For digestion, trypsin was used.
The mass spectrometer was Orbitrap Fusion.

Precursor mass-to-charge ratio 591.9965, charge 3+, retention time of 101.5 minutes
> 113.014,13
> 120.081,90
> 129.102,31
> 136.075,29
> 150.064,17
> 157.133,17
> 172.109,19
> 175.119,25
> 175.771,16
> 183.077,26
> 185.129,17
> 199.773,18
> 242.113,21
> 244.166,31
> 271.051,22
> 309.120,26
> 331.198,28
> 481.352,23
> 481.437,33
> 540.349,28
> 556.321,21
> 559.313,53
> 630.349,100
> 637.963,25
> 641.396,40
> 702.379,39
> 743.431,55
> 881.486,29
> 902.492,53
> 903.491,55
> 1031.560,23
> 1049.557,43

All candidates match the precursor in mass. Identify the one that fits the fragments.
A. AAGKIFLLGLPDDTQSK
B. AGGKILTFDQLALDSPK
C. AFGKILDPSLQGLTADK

Answer: B
The b and y ions that match come to 0 for A, 9 for B and 0 for C.

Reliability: near certain
Ions assigned: y6 at 630.349, imm. F at 120.081, b9 at 903.491, y7 at 743.431, y5 at 559.313, b7 at 641.396, y2 at 244.166, y1-H2O at 129.102, b6 at 540.349, y3 at 331.198, b10 at 1031.560, internal LA-CO at 157.133, internal LA at 185.129